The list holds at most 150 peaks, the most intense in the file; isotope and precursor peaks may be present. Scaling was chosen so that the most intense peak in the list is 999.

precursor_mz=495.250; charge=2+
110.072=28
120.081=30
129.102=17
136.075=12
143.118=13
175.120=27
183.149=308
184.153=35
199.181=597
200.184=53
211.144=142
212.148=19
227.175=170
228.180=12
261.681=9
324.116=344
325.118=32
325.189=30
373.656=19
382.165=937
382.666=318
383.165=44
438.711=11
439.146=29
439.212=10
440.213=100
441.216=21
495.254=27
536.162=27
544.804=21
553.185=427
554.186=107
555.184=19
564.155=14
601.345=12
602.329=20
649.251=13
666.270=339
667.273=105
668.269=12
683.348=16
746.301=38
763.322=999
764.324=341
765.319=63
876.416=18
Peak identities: 763.322 [y6] | 382.165 [y6^2+] | 199.181 [a2] | 553.185 [y4] | 324.116 [y2] | 764.324 [y6 M+1] | 666.270 [y5] | 382.666 [y6^2+ M+1] | 183.149 [int LP-CO] | 227.175 [b2] | 211.144 [int LP] | 554.186 [y4 M+1] | 667.273 [y5 M+1] | 440.213 [int PLND] | 200.184 [a2 M+1] | 383.165 [y6^2+ M+2] | 746.301 [y6-NH3] | 184.153 [int LP-CO M+1] | 325.118 [y2 M+1] | 325.189 [int PLN] | 439.146 [y3] | 175.120 [y1] | 536.162 [y4-NH3] | 441.216 [int PLND M+1] | 212.148 [int LP M+1] | 555.184 [y4 M+2] | 373.656 [y6-NH3^2+] | 228.180 [b2 M+1] | 438.711 [y7^2+] | 439.212 [y7^2+ M+1]
Peptide: LLPLNDC[Methylthio]R [near certain]
Modifications: methylthio (MMTS) blocking on C7 | Formula: C41H72N12O12S2 | Matched intensity: 95% | Backbone bonds with an ion: 7 of 7 | Source protein: Cofilin 2, muscle (Predicted), isoform CRA_b (Cfl2, A6HBL2) | Organism: Rattus norvegicus

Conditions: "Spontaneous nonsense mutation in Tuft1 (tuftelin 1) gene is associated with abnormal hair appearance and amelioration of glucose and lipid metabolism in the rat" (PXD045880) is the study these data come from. This one is from Rattus norvegicus. The sample: strain: BXH6 recombinant inbred; material: liver; genotype: Tuft1 nonsense mutant. Proteins were proteolysed with trypsin. Spectra were recorded on Orbitrap Exploris 480 using HCD fragmentation.